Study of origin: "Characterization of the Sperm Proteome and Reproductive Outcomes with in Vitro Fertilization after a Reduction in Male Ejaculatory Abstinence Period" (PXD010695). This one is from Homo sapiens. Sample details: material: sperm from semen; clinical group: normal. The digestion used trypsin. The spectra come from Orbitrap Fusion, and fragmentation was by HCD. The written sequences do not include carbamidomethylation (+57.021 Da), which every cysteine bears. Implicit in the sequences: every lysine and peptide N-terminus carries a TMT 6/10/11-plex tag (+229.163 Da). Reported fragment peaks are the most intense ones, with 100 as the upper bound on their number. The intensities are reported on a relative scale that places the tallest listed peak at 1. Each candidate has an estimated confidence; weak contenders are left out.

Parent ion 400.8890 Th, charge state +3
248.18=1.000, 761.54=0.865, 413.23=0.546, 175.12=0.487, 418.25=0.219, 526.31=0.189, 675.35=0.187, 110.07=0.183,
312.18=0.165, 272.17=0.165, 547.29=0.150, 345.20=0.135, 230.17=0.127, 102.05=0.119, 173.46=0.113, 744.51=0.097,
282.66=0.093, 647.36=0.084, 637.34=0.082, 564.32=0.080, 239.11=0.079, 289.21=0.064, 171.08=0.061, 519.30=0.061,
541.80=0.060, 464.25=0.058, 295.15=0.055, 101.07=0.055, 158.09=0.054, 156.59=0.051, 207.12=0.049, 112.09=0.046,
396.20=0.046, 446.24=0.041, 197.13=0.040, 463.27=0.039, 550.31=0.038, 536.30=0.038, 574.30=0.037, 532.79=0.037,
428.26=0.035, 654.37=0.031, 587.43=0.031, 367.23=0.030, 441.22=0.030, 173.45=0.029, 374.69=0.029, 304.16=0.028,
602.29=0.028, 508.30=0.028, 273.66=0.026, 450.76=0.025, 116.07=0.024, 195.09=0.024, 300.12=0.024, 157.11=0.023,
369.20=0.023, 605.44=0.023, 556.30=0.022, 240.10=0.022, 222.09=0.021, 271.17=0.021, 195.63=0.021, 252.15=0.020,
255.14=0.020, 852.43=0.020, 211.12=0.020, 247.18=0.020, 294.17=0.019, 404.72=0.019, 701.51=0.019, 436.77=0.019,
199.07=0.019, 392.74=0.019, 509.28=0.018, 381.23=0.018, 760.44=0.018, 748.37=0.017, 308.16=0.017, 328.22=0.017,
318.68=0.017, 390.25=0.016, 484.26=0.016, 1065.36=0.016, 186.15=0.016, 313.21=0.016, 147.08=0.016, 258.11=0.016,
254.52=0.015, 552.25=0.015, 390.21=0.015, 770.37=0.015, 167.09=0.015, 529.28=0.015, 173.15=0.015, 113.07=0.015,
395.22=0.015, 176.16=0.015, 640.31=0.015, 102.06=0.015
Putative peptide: TSEQITHR
Estimated probability: 0.99
Modifications: only the fixed ones | Chemical formula: C47[13C]4H86N15[15N]O17 | Theoretical neutral mass: 1199.6461 Da | Bonds covered: 6 of 7 | Protein match: Testis-specific expressed protein 55 (TEX55, Q96M34) | Residues: 206-213 | Observed mass: 1199.645 Da | Residues the ladder does not order: T1-S2
Interpreted peaks:
immonium Q: 101.07
immonium E: 102.05
immonium H: 110.07
immonium R-NH3: 112.09
y2++: 156.59
y1-H2O+: 157.11
y1-NH3+: 158.09
y1+: 175.12
y3++: 207.12
cleaved tag: 230.17
y4-NH3++: 255.14
y2-H2O+: 294.17
y2-NH3+: 295.15
y2+: 312.18
y5-H2O++: 318.68
a2+: 390.25
p-NH3+++: 395.22
y3-NH3+: 396.20
y3+: 413.23
b2+: 418.25
y4-H2O+: 508.30
y4-NH3+: 509.28
a3+: 519.30
y4+: 526.31
b3-H2O+: 529.28
b3+: 547.29
y5-NH3+: 637.34
a4+: 647.36
y5+: 654.37
b4+: 675.35
y7-H2O+: 852.43